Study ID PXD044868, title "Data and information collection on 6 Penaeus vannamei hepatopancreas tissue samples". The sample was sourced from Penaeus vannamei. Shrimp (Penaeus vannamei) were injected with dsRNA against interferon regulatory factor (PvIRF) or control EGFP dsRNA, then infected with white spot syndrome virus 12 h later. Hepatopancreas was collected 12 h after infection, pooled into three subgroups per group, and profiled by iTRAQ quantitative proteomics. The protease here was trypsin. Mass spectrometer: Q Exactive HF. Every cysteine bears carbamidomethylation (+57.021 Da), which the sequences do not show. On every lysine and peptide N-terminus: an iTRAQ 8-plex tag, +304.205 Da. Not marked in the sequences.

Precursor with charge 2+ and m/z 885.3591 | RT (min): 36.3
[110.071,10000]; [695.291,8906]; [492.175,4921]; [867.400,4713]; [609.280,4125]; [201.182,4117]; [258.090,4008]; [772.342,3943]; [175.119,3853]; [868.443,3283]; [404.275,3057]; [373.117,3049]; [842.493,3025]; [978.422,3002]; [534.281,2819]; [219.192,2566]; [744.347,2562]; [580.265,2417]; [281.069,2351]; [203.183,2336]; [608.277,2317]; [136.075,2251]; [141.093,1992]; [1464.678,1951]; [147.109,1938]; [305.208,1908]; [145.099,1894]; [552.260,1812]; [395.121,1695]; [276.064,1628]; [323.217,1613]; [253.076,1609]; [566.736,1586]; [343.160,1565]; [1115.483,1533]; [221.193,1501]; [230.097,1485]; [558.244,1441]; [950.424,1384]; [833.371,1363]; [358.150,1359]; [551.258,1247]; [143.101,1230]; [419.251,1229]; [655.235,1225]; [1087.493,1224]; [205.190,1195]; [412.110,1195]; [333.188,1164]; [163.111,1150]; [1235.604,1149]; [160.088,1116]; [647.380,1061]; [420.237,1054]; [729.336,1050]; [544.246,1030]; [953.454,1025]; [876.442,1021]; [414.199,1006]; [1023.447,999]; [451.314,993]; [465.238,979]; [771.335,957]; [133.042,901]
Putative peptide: CDDPWHYPCDT, 99%
Precursor mass error: -5.2 ppm; Bonds covered: 7 of 10; Protein: Chitin-binding type-2 domain-containing protein (C7M84_001324, A0A3R7MLF6); Residues: 229-239; Taxon: Penaeus vannamei; Measured neutral mass: 1768.704 Da; Residues whose order the peaks leave open: P4-W5, C9-T11
Matched peaks: 110.071 (immonium H); 133.042 (immonium C(cam)); 136.075 (immonium Y); 305.208 (cleaved tag); 373.117 (PCD internal); 395.121 (y3+); 465.238 (b1+); 492.175 (y4+); 558.244 (b6++); 580.265 (b2+); 655.235 (y5+); 695.291 (b3+); 950.424 (a5+); 978.422 (b5+); 1087.493 (a6+); 1115.483 (b6+)